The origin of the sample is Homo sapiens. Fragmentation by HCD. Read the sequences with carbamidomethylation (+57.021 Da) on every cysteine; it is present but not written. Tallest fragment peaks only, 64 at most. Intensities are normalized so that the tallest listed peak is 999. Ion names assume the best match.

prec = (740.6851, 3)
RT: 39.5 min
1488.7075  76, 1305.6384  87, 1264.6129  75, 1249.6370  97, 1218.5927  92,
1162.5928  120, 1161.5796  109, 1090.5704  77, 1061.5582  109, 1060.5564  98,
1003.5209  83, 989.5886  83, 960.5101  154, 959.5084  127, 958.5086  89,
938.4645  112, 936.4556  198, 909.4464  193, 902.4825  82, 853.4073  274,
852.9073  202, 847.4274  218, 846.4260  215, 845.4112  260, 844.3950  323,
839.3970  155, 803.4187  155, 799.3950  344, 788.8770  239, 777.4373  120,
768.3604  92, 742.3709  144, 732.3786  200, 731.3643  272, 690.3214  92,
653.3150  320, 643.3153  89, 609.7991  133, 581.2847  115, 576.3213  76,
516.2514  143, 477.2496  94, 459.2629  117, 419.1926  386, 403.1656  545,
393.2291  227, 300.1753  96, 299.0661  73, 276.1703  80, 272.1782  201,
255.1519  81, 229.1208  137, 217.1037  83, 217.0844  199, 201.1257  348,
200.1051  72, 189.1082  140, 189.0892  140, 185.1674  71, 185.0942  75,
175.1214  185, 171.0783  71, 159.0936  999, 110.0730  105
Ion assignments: 175.12 = y1 +R, 393.23 = y3 +AF, 742.37 = y6 +PHD, 799.40 = y7 +G, 936.46 = y8 +H, 581.28 = y11(2+) +PGA, 1218.59 = y12 +G, 609.80 = y12(2+), 653.32 = y13(2+) +S, 731.36 = y15(2+) +GV, 788.88 = y16(2+) +D, 852.91 = y17(2+) +Q, 909.45 = y18(2+) +L, 217.08 = b2 +SE, 403.17 = b3 +W, 516.25 = b4 +L, 844.40 = y17-NH3(2+), 189.09 = a2, 272.18 = int. WL-CO, 300.18 = int. WL, 110.07 = immonium H, 159.09 = immonium W, 853.41 = y17(2+) 13C
Proposed peptide: SEWLQDGVSGPGAHGPHDAFR - 0.99
Modified residues: none
Molecular formula: C97H138N30O31
Precursor mass error: +8.6 ppm
Matched intensity: 53%
Bonds covered: 13 of 20
Protein: Interleukin-17 receptor C (IL17RC, Q8NAC3)
Protein positions: 661-681
Measured neutral mass: 2219.033 Da